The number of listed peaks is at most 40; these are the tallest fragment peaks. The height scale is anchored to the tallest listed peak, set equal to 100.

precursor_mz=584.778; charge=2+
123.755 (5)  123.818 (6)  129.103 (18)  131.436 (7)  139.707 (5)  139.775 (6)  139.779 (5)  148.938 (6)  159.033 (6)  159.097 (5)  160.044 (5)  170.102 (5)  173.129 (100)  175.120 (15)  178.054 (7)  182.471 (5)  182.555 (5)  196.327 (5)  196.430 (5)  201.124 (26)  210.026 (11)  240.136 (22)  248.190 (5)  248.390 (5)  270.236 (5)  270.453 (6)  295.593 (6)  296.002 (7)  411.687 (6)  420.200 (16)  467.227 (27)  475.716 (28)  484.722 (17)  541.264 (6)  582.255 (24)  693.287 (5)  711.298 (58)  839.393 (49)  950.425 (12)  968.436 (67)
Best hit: SIEKEDYER, probability 0.99
Calculated mass: 1167.5408 Da
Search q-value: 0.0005
Protein: Nucleotide excision repair protein, with UvrB/UvrC motif (KsCSTR_14770, Q1Q1F0)
Residues: 139-147
Taxon: Kuenenia stuttgartiensis
Measured neutral mass: 1167.541 Da
Residues the ladder does not order: Y7-E8
Ions assigned: 173.129: a2; 175.120: y1; 201.124: b2; 411.687: y6-17^2; 420.200: y6^2; 467.227: y3; 475.716: y7-18^2; 484.722: y7^2; 541.264: y8^2; 582.255: y4; 693.287: y5-18; 711.298: y5; 839.393: y6; 950.425: y7-18; 968.436: y7

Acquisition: The sample was sourced from Candidatus Kuenenia stuttgartensis. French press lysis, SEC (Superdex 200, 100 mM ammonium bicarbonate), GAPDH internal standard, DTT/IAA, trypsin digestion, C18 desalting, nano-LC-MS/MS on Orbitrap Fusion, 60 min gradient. Sample conditions: run type: fraction series; strain: CSTR1; material: cell extract; extract: size exclusion fraction F17 (0.5 mL); fraction: F17. Cleaved with trypsin. Mass spectrometer Orbitrap Fusion, fragmentation HCD.